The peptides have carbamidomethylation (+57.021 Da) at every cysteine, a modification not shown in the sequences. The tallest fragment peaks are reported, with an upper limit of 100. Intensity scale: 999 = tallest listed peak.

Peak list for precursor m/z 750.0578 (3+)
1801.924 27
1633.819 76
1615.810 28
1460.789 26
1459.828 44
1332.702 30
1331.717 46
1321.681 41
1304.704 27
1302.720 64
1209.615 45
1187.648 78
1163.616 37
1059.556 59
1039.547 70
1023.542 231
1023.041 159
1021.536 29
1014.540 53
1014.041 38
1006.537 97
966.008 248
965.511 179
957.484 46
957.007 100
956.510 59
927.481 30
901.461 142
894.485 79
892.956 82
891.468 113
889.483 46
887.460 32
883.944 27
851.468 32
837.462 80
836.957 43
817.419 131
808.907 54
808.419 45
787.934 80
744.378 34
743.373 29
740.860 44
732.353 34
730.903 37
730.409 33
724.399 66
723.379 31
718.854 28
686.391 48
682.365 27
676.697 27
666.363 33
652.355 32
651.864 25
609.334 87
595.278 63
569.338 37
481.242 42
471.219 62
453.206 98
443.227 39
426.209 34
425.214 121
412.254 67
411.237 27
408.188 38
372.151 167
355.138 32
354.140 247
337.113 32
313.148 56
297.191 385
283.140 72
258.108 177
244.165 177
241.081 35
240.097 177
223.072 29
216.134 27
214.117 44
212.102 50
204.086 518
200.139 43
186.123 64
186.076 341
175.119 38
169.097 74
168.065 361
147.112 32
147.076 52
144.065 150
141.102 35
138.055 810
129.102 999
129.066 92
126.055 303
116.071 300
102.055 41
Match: KAQTAQDFAIIALEDGTPR and O-linked sugar of composition HexNAc1 (+203.079 Da), position not fixed by the fragments
Match confidence: 0.90
Precursor neutral mass: 2247.152 Da
Labelled peaks: 175.119 (y1+) | 1302.720 (y12+) | 651.864 (y12++) | 808.907 (y15++) | 200.139 (b2+) | 743.373 (b7+) | 481.242 (b9++) | 1187.648 (b11+) | 686.391 (b13++) | 1615.810 (b15+) | 808.419 (b15++) | 887.460 (b17++) | 411.237 (b4-H2O+) | 927.481 (b18-NH3++) | 138.055 (ox HexNAc fragment) | 144.065 (ox HexNAc fragment) | 168.065 (ox HexNAc-2H2O) | 186.076 (ox HexNAc-H2O) | 204.086 (ox HexNAc) | 682.365 (Y0+++) | 1023.041 (Y0++) | 102.055 (immonium E) | 1023.542 (Y0++ isotope)

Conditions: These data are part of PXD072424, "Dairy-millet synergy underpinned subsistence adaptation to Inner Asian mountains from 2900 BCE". This one is from Homo sapiens. Experimental condition: material: dental calculus; extract: EDTA demineralization, FASP tryptic digest. The protein sample was treated with trypsin for digestion. Recorded on Q Exactive HF.